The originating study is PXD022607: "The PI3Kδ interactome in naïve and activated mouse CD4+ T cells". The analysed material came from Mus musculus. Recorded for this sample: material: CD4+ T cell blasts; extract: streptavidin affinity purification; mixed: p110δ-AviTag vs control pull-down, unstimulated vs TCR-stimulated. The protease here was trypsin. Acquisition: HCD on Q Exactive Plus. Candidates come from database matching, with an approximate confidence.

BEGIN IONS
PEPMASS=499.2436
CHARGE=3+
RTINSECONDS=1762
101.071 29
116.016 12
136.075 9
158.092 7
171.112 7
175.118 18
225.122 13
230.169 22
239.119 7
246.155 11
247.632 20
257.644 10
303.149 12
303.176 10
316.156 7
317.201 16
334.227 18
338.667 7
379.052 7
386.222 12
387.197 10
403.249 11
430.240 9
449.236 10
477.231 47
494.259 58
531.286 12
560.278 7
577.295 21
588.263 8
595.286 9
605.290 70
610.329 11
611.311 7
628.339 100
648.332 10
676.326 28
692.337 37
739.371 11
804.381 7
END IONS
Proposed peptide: [TMT6plex]-SC[Carbamidomethyl]QAQPTTM[Oxidation]AR (99%)
Modifications: a TMT 6/10/11-plex tag on the N-terminus, carbamidomethylation on C2 and oxidation on M9; Formula: C56[13C]4H103N18[15N]O21S2; Calculated mass: 1494.7122 Da; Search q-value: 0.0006; Species: Bos taurus; Precursor neutral mass: 1494.709 Da; Order taken from the database: T7-M9
Ions assigned: [(101.071, "immonium Q"), (158.092, "y1-NH3"), (175.118, "y1"), (230.169, "whole tag"), (246.155, "y2"), (317.201, "b1"), (430.240, "y4-CH4SO"), (449.236, "a2"), (477.231, "b2"), (531.286, "y5-CH4SO"), (577.295, "a3"), (588.263, "b3-NH3"), (595.286, "y5"), (605.290, "b3"), (628.339, "y6-CH4SO"), (648.332, "a4"), (676.326, "b4"), (692.337, "y6"), (804.381, "b5")]